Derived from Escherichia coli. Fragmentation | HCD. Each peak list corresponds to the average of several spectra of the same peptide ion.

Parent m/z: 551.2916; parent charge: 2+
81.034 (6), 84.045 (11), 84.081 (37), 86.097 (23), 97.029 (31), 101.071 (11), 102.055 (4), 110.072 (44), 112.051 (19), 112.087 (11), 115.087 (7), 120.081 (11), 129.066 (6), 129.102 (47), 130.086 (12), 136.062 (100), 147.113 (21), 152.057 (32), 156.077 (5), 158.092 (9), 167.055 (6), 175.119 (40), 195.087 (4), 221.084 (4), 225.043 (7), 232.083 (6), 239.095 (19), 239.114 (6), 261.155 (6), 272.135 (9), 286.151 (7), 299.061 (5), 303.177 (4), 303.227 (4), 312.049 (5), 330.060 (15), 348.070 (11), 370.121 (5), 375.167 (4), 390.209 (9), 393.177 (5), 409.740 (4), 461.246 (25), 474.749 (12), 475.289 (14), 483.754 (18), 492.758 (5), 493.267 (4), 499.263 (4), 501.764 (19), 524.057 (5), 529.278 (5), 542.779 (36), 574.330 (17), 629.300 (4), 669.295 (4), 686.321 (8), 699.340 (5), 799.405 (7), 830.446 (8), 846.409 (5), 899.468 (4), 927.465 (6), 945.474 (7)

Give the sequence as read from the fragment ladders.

The 2+ precursor ion, m/z 551.2916, has neutral mass 1100.569 Da.

The y series goes from the C-terminus, and its starting value is water plus a proton (19.018):
y1 175.119: +156.101 = R
y2 303.177: +128.058 = Q
y? 830.446: +527.269 = a gap, not read here
y? 945.474: +115.028 = D
MH+ exceeds the last y ion by 156.10, corresponding to R

The b ions, taken from the N-terminus, build up from a proton (1.007):
b2 272.135: +271.128 = a gap that fits D + R (order open)
b? 629.300: +357.165 = a gap, not read here
b? 686.321: +57.021 = G
b? 799.405: +113.084 = L/I
b? 927.465: +128.060 = Q
Spacing between the final b ion and MH+ minus water: 156.10 = R

Partial sequence: RD[357.165]GLQR. Mass does not tell L from I, so L stands for either.

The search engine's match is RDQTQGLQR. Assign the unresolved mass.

- QTQ: calculated 357.165, observed 357.165
Calculated mass 1100.569 Da; observed 1100.569 Da.

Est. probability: 99%
Identified fragments:
mz,ion
175.12,y1
542.78,prec-NH3 2+
86.10,imm. L/I
84.05,imm. Q-NH3
101.07,imm. Q
112.09,imm. R-NH3
272.14,b2
158.09,y1-NH3
830.45,y7
686.32,b6
945.47,y8
799.41,b7
286.15,y2-NH3
927.47,b8
629.30,b5
899.47,a8
669.30,b6-NH3
303.18,y2